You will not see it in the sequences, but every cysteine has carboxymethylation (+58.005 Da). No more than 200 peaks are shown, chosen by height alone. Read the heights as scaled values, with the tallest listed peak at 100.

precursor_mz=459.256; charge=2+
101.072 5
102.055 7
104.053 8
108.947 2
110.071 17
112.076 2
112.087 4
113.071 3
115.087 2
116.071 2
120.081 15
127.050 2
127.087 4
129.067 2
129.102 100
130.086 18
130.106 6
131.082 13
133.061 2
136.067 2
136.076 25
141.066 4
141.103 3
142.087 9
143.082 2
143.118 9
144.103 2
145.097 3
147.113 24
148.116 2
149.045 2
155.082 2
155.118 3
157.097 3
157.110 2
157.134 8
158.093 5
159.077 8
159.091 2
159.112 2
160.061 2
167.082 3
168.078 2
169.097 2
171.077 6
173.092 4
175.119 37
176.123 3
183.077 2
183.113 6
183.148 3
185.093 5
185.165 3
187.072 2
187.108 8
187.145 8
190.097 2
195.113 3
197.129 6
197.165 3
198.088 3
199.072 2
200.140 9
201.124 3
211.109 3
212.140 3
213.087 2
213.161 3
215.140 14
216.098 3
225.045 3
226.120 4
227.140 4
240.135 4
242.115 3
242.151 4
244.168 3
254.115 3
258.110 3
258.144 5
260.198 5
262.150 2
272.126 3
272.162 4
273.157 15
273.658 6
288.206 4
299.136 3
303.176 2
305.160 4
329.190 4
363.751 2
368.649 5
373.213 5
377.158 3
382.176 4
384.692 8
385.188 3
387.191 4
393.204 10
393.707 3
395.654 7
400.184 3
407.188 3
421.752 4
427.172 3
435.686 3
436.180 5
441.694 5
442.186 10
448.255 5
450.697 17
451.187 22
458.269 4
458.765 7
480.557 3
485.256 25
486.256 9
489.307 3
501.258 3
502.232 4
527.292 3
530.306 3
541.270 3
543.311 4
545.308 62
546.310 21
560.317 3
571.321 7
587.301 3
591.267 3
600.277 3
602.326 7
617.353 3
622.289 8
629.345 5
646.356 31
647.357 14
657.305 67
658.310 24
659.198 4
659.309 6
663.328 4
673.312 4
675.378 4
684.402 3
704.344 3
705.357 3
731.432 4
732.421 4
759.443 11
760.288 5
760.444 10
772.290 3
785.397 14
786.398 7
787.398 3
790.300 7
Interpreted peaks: 545.308 y4, 175.119 y1, 646.356 y5, 546.310 y4 M+1, 273.157 y4++, 647.357 y5 M+1, 131.082 a2, 759.443 y6, 760.444 y6 M+1, 159.077 b2, 273.658 y4++ M+1, 158.093 y1-NH3, 101.072 Q immonium, 373.213 b4, 272.162 b3, 112.087 R-NH3 immonium, 141.066 b2-H2O, 288.206 y2, 527.292 y4-H2O, 244.168 a3, 176.123 y1 M+1, 157.110 y1-H2O
Peptide: ASLTQT[Formyl]LR
Match confidence: high
PTMs: formylation on T6; Formula: C38H68N12O14; Theoretical neutral mass: 916.4978 Da; Intensity explained: 24%; Bond coverage: 5 of 7; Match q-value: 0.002; Observed mass: 916.497 Da; Stretches of unproven order: A1-S2, Q5-T6

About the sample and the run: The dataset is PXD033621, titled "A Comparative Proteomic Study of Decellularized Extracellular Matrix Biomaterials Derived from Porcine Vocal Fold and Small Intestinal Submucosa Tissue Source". In terms of species, the sample is from Sus scrofa. Sample conditions: material: vocal fold; treatment: decellularized. The proteins were cleaved with trypsin. Recorded on Orbitrap Fusion.